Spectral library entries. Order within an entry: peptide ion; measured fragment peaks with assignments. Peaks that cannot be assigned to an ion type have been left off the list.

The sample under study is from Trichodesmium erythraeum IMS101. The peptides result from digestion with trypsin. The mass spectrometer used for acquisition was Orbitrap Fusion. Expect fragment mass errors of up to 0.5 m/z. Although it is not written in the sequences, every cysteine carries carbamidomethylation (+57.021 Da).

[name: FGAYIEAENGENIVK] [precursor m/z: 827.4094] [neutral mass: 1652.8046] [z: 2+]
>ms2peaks
mz[136.0]=4462 Y immonium
mz[205.0]=4831 b2
mz[246.2]=1720 y2
mz[276.0]=9999 b3
mz[411.1]=4553 a4
mz[439.2]=2634 b4
mz[473.2]=1382 y4
mz[524.2]=1368 a5
mz[602.2]=1374 y5
mz[756.3]=1391 y7-NH3
mz[773.3]=2885 y7
mz[902.3]=2871 y8
mz[973.5]=2236 y9
mz[974.4]=1387 y9 M+1
mz[1102.4]=4394 y10
mz[1103.4]=3486 y10 M+1
mz[1215.5]=4253 y11
mz[1216.5]=1359 y11 M+1
$$$$
P(correct): 99%

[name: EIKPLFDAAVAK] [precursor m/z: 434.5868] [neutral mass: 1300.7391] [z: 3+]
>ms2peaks
mz[129.1]=7563 y1-H2O
mz[147.1]=4209 y1
mz[200.2]=3127 y2-H2O
mz[215.1]=2096 a2
mz[218.1]=7865 y2
mz[317.1]=3879 y3
mz[353.1]=1703 b3-H2O
mz[388.1]=3923 y4
mz[450.2]=4892 b4-H2O
mz[451.1]=1526 b4-H2O M+1
mz[459.2]=4123 y5
mz[460.2]=1019 y5 M+1
mz[466.2]=1705 y9^2
mz[563.3]=9999 b5-H2O
mz[564.2]=4689 b5-H2O M+1
mz[574.2]=5122 y6
mz[575.3]=2401 y6 M+1
mz[721.3]=1278 y7
$$$$
P(correct): 99%

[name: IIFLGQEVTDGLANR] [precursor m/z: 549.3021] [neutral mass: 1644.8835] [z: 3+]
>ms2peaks
mz[175.1]=915 y1
mz[199.1]=3540 a2
mz[227.2]=2475 b2
mz[289.2]=702 y2
mz[343.1]=483 y3-NH3
mz[360.2]=3318 y3
mz[361.2]=468 y3 M+1
mz[374.2]=2176 b3
mz[375.1]=337 b3 M+1
mz[473.2]=1055 y4
mz[474.2]=356 y4 M+1
mz[487.2]=590 b4
mz[513.2]=631 y5-NH3
mz[530.2]=9999 y5
mz[531.2]=2325 y5 M+1
mz[544.3]=444 b5
mz[627.2]=504 y6-H2O
mz[645.2]=4868 y6
mz[646.2]=1395 y6 M+1
mz[672.3]=693 b6
mz[728.2]=1136 y7-H2O
mz[729.3]=629 y7-H2O M+1
mz[746.3]=9613 y7
mz[747.3]=3318 y7 M+1
mz[801.3]=1418 b7
mz[802.3]=506 b7 M+1
mz[827.3]=438 y8-H2O
mz[845.3]=1485 y8
mz[846.3]=681 y8 M+1
mz[956.4]=472 y9-H2O
mz[974.4]=1023 y9
mz[975.3]=383 y9 M+1
mz[1159.5]=955 y11
mz[1160.5]=608 y11 M+1
$$$$
P(correct): 99%

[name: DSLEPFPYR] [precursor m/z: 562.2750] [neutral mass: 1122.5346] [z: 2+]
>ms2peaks
mz[136.0]=3493 Y immonium
mz[157.0]=1238 y1-H2O
mz[175.1]=3308 y1 or a2
mz[202.9]=1227 b2
mz[298.1]=1608 b3-H2O
mz[417.1]=1104 y3-H2O or a4
mz[427.1]=1570 b4-H2O
mz[435.1]=3535 y3
mz[582.2]=2420 y4
mz[679.2]=9999 y5
mz[680.3]=3159 y5 M+1
mz[808.3]=1247 y6
$$$$
P(correct): 99%